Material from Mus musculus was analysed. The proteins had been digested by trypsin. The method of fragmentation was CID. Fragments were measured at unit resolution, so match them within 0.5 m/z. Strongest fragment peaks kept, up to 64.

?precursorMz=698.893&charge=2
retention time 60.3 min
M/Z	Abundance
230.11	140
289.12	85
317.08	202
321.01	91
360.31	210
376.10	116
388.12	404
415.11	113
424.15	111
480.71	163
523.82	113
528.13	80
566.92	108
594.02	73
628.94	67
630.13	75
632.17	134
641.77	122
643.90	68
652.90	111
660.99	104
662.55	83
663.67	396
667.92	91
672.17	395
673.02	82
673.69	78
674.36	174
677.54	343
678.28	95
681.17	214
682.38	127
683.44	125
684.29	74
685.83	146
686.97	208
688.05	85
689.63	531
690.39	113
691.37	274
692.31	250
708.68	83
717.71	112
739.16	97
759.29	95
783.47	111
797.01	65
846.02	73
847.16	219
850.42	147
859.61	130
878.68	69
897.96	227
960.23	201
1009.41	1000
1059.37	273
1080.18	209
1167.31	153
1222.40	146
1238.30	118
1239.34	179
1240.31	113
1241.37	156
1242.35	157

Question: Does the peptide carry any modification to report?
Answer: Yes. The peptide carries the following: a TMT 6/10/11-plex tag on the N-terminus.

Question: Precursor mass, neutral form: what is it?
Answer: 1395.771 Da = 2 × (m/z − 1.00728).

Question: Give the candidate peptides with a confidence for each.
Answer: {"(tmt)-SAPFSQLVYR": "99%"}

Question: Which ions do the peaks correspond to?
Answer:
678.28 y5
1009.41 y8
1080.18 y9
317.08 b1
388.12 b2
632.17 b4
847.16 b6
960.23 b7
1059.37 b8
1222.40 b9
321.01 y2-NH3
289.12 a1
689.63 prec-H2O²⁺

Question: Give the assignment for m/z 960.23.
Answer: That's b7 at m/z 960.23, in other words the first 7 residues (SAPFSQL), charge 1+.

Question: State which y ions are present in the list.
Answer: y5, y8 and y9.

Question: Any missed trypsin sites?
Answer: No missed cleavages.